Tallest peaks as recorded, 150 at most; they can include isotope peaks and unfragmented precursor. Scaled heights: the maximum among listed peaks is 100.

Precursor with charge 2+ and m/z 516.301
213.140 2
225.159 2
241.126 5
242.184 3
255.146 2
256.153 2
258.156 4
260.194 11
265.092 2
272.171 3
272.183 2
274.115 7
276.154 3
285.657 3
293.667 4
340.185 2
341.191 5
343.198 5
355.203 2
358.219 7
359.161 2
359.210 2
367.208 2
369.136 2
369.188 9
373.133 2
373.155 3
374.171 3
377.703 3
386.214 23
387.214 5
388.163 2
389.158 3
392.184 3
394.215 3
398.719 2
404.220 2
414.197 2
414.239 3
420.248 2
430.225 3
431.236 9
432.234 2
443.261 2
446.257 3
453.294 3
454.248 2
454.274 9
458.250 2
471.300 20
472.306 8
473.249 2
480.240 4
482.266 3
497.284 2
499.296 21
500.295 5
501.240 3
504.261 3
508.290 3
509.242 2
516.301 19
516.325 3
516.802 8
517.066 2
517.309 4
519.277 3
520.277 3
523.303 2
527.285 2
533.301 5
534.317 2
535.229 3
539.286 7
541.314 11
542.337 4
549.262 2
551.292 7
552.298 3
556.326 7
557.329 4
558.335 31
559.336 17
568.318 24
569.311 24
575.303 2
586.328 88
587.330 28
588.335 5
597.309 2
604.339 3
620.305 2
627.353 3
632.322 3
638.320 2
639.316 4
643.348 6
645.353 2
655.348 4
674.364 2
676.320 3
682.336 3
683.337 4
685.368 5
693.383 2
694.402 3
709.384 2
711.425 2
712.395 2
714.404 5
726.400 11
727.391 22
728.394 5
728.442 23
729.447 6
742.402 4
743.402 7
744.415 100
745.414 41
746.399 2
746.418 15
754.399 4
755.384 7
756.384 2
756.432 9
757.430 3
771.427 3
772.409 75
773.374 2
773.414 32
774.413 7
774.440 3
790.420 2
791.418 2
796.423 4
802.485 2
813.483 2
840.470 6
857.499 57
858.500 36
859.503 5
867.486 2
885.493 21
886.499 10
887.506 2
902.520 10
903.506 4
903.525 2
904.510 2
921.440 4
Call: RTQLSWLK
Est. probability: 98%
Competing matches: none
Modified residues: none | Molecular formula: C47H78N14O12 | Calculated mass: 1030.5924 Da | Backbone bonds with an ion: 6 of 7 | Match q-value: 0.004 | Protein's organism: Mus musculus | Specificity: one end was not made by the enzyme | Residues whose order the peaks leave open: R1-T2
What each peak is: 241.126 b2-NH3 | 242.184 y2-H2O | 258.156 b2 | 260.194 y2 | 274.115 SW internal | 293.667 b5^2+ | 343.198 TQL internal | 358.219 a3 | 369.188 b3-NH3 | 377.703 b6-H2O^2+ | 386.214 b3 | 387.214 b3 iso1 | 430.225 TQLS internal | 471.300 a4 | 472.306 a4 iso1 | 482.266 b4-NH3 | 499.296 b4 | 500.295 b4 iso1 | 516.301 precursor^2+ | 516.802 precursor^2+ iso1 | 517.309 precursor^2+ iso2 | 533.301 y4 | 558.335 a5 | 559.336 a5 iso1 | 568.318 b5-H2O | 569.311 b5-NH3 | 586.328 b5 | 587.330 b5 iso1 | 588.335 b5 iso2 | 744.415 a6 | 745.414 a6 iso1 | 746.418 a6 iso2 | 754.399 b6-H2O | 755.384 b6-NH3 | 756.384 b6-NH3 iso1 | 756.432 y6-H2O | 757.430 y6-H2O iso1 | 772.409 b6 | 773.414 b6 iso1 | 774.413 b6 iso2 | 774.440 y6 | 857.499 y7-H2O | 858.500 y7-H2O iso1 | 859.503 y7-H2O iso2 | 867.486 b7-H2O | 885.493 b7 | 886.499 b7 iso1 | 887.506 b7 iso2

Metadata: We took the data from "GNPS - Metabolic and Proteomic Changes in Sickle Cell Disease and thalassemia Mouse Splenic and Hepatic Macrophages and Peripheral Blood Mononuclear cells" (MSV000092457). Source species: Mus musculus. Experimental condition: material: spleen macrophages; health: beta-thalassemia; genotype: Hbbth3/+ (heterozygous beta1/beta2 globin deletion). Proteins were subjected to digestion with trypsin. The mass spectrometer used for acquisition was timsTOF Pro 2.